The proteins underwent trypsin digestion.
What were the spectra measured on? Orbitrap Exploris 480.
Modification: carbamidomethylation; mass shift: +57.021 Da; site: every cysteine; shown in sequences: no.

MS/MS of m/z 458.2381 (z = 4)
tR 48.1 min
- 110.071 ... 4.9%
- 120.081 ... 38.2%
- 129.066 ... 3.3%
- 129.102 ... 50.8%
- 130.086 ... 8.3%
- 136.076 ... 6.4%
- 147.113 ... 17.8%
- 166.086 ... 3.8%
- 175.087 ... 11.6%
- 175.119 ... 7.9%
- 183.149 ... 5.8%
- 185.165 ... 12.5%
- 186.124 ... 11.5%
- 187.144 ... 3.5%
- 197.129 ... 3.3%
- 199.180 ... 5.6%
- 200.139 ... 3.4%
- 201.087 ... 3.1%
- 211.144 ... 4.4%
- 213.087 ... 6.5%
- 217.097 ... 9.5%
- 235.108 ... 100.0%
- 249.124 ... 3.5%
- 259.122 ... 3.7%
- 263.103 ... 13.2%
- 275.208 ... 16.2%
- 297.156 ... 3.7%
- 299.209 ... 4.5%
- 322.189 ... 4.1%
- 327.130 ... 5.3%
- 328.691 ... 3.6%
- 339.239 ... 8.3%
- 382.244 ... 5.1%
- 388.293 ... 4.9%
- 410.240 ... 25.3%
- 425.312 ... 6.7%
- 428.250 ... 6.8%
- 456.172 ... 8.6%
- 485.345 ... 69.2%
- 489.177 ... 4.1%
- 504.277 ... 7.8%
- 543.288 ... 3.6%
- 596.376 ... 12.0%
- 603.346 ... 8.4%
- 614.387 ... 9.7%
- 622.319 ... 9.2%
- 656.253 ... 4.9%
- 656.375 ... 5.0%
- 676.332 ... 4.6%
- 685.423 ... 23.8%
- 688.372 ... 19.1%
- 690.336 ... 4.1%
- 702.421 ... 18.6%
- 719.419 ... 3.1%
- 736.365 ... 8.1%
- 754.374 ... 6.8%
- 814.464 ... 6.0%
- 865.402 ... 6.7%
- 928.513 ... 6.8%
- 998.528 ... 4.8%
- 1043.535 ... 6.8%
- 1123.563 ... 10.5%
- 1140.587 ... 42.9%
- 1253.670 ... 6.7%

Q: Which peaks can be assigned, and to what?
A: y1 = 147.11, y2 = 275.21, y3 = 388.29, y4 = 485.35, y5 = 614.39, y6 = 685.42, y7 = 814.46, y8 = 928.51, y9 = 1043.54, y10 = 1140.59, y11 = 1253.67, b2 = 263.10, y1-H2O = 129.10, y1-NH3 = 130.09, y5-H2O = 596.38, y10-NH3 = 1123.56, a2 = 235.11, int(IP-CO) = 183.15, int(GK) = 186.12, int(EA) = 201.09, int(IP) = 211.14, int(PD) = 213.09, int(GKI) = 299.21, int(PDN) = 327.13, int(KIP) = 339.24, int(EGKI) = 428.25, int(PDNE) = 456.17, int(PDNEAE) = 656.25, imm. F = 120.08

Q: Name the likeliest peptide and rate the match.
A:
- DFEGKIPDNEAEPIKK	very strong, 99%

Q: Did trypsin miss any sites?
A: The missed-cleavage count is 2, with no cut after K5 and K15.

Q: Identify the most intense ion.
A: mz=235.108; ion=a2; description=the first 2 residues (DF), charge 1+, minus CO